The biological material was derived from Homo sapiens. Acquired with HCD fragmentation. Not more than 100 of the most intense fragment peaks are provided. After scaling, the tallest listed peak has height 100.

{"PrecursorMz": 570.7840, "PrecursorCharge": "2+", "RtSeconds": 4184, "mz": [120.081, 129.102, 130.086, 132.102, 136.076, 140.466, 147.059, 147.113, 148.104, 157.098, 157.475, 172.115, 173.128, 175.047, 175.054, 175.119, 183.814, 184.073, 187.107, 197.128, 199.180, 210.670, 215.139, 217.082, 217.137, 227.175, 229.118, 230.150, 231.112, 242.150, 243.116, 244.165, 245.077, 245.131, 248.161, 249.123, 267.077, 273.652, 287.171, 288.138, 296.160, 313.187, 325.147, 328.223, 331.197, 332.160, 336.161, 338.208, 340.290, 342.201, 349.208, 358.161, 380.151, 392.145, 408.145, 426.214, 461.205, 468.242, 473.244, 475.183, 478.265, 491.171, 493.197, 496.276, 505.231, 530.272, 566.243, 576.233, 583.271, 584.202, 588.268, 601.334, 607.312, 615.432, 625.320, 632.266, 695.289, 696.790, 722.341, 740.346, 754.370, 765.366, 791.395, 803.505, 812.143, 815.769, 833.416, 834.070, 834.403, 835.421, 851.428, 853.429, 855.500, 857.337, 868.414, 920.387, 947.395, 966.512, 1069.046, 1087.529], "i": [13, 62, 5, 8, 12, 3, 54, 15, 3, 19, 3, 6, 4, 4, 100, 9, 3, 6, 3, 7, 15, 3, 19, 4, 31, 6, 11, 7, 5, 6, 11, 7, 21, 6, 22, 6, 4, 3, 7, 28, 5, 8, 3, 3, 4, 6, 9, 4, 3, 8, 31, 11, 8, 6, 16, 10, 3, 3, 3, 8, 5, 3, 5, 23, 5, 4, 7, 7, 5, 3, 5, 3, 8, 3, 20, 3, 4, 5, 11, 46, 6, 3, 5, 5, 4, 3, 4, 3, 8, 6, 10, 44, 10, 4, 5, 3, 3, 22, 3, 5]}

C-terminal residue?
Lysine (K).

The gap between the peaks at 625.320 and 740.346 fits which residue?
The residue matching the gap of 115.026 is aspartate (D), residue mass 115.027.

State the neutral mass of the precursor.
The value is 1139.553 Da, the product of (m/z − 1.00728) and 2.

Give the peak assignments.
imm(F) (120.081) | y1-H2O (129.102) | y1-NH3 (130.086) | a1 (147.059) | y1 (147.113) | b1 (175.054) | internal LL-CO (199.180) | internal DE-CO (217.082) | internal LL (227.175) | internal LD (229.118) | y2-H2O (230.150) | internal FT-H2O (231.112) | internal DE (245.077) | y2 (248.161) | internal FT (249.123) | b2 (288.138) | y3-H2O (331.197) | internal LLD (342.201) | y3 (349.208) | internal LDE (358.161) | internal DEF (392.145) | y4-H2O (478.265) | y4 (496.276) | internal LDEF (505.231) | y5-H2O (607.312) | y5 (625.320) | y6-H2O (722.341) | y6 (740.346) | y7-H2O (835.421) | y7 (853.429) | y8 (966.512)

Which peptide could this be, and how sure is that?
(carb)-MLLDEFTTK
Confidence in the match: almost certain, 99%

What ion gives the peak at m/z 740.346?
That peak, m/z 740.346, is y6: the last 6 residues (DEFTTK), charge 1+.

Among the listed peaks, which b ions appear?
b1 and b2.

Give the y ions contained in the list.
y1, y2, y3, y4, y5, y6, y7 and y8.